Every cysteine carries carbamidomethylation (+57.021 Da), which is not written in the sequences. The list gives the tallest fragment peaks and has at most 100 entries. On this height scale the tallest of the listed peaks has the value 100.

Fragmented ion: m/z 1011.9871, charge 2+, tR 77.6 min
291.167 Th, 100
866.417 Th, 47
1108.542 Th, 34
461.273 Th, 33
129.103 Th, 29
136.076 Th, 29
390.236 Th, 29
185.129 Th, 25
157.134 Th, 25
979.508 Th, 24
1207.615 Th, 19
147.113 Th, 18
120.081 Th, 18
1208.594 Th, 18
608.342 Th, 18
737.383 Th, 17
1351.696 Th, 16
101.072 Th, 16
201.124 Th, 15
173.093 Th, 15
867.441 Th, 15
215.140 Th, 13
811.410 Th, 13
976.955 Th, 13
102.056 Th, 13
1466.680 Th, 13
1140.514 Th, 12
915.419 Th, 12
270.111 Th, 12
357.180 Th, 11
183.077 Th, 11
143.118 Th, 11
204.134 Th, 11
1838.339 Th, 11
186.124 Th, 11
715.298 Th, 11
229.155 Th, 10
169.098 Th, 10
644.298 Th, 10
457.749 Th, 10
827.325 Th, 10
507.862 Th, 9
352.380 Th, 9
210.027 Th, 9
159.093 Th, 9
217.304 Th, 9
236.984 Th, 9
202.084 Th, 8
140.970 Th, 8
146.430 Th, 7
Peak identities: y1 +K at 147.113, y2 +G at 204.134, y3 +S at 291.167, y4 +V at 390.236, y5 +A at 461.273, y6 +F at 608.342, y7 +E at 737.383, y8 +E at 866.417, y9 +I at 979.508, y10 +E at 1108.542, y11 +V at 1207.615, b2 +AL at 185.129, b4 +GD at 357.180, b10 at 915.419, y1-H2O at 129.103, y2-H2O at 186.124, b12-NH3 at 1140.514, a2 at 157.134, internal NS at 202.084, immonium E at 102.056, immonium F at 120.081
Interpretation: ALGDNSNGSVEIEEFAVSGK - 99%
Formula: C85H135N23O34
Mass error: +2.7 ppm
Share of listed intensity explained: 60%

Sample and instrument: The sample under study is from Marchantia polymorpha. Streptavidin or Myc-Trap pulldown, on-bead trypsin digestion, stage-tip desalting; nanoLC C18 (EASY-nLC) coupled to Q Exactive (Plus), DDA Top10/Top15 HCD. Protease: trypsin. Instrument: Q Exactive (fragmentation by HCD).